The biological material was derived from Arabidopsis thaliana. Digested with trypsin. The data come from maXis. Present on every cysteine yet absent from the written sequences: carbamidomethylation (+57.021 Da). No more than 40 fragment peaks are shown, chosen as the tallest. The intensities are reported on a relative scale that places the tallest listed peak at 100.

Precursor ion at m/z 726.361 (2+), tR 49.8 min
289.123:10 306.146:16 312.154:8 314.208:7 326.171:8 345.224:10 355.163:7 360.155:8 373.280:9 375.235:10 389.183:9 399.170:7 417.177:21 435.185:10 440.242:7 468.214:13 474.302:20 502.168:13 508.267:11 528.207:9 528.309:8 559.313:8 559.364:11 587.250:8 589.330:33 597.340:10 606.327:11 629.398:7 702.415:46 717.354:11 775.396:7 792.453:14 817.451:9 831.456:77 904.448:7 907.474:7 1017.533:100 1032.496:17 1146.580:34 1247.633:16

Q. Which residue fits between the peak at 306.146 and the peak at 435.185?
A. The gap amounts to 129.039; the matching residue is glutamate (E) at residue mass 129.043.

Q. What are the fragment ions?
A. 1017.533 -> y8 | 831.456 -> y7 | 702.415 -> y6 | 1146.580 -> y9 | 589.330 -> y5 | 417.177 -> b4-H2O | 474.302 -> y4 | 1247.633 -> y10 | 306.146 -> b3 | 717.354 -> prec-H2O^2 | 435.185 -> b4 | 375.235 -> y3

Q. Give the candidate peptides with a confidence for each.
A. {"GFTEWELDVLSR": "high"}

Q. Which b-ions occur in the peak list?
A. b3 and b4.

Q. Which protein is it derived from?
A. T1B9.16 protein (T1B9.16, Q9SFU8), residues 478 to 489 (shared; other genes: 4).